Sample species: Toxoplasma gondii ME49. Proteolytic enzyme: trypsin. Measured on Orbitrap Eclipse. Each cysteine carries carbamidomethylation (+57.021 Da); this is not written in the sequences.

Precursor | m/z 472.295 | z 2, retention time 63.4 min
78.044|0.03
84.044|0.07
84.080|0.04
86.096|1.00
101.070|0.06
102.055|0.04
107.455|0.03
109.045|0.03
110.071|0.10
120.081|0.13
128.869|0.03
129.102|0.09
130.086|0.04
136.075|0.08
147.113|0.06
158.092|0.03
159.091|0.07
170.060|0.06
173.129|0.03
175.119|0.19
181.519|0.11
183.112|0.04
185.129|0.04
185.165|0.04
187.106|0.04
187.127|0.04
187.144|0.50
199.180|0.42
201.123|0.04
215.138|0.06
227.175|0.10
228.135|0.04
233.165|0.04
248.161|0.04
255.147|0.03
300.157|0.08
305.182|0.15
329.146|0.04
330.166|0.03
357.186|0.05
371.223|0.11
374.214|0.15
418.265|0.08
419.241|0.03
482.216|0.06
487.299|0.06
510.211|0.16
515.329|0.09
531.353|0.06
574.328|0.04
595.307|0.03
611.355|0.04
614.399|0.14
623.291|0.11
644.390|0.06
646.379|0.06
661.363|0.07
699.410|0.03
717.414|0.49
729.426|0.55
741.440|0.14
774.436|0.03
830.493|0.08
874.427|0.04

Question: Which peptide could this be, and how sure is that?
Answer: {"LIADLIGTK": "99%"}

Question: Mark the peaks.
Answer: y1 at 147.113; y2 at 248.161; y3 at 305.182; y4 at 418.265; y5 at 531.353; y6 at 646.379; y7 at 717.414; y8 at 830.493; b2 at 227.175; y1-H2O at 129.102; y1-NH3 at 130.086; y4-NH3 2+ at 201.123; y7-H2O at 699.410; a2 at 199.180; internal IAD at 300.157; imm. K-NH3 at 84.080; imm. L/I at 86.096
Looks chimeric with: TIDVNLLR, charge 2, m/z 472.28; its peaks: y1 at 175.119; b2 at 215.138; b3 at 330.166; y4 at 515.329; y5 at 614.399; y6 at 729.426